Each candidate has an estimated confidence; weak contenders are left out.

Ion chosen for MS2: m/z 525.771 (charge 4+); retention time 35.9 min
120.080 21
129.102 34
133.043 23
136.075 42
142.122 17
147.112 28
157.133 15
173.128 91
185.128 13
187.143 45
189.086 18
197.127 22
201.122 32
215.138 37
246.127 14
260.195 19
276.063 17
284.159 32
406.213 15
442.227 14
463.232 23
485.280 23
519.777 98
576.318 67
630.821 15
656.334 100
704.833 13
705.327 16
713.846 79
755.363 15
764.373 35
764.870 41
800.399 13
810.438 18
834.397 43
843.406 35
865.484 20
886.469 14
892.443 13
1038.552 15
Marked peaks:
mz,ion
147.112,y1 +K
260.195,y2 +L
810.438,y6
463.232,y7^2 +D
1038.552,y8 +L
519.777,y8^2
576.318,y9^2 +L
656.334,y10^2 +C(+57.02)
713.846,y11^2 +D
764.373,y12^2 +T
843.406,y14^2 +SA
215.138,b2 +IT
129.102,y1-H2O
705.327,y11-NH3^2
755.363,y12-H2O^2
834.397,y14-H2O^2
197.127,b2-H2O
284.159,b3-H2O
187.143,a2
173.128,internal-SI-CO
189.086,internal-TS
201.122,internal-SI
276.063,internal-DC(+57.02)
133.043,immonium C(cam)
764.870,y12^2 isotope
Best candidate: ITSISATDC(+57.02)LLDRPC(+57.02)HLK, 99%
Mods: carbamidomethylation on C9 and carbamidomethylation on C15
Chemical formula: C88H150N26O29S2
Calculated mass: 2099.0503 Da
Protein: F-box associated domain-containing protein (CELE_F48A11.4, O17369)
Taxon: Caenorhabditis elegans
Neutral mass: 2099.055 Da
Order not fixed by the main ion series: I1-T2, S3-I4, S5-A6, R13-H16

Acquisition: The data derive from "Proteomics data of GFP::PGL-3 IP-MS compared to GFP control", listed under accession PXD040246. Sample origin: Caenorhabditis elegans. The protein sample was treated with trypsin for digestion. Measured on Orbitrap Exploris 480 (HCD).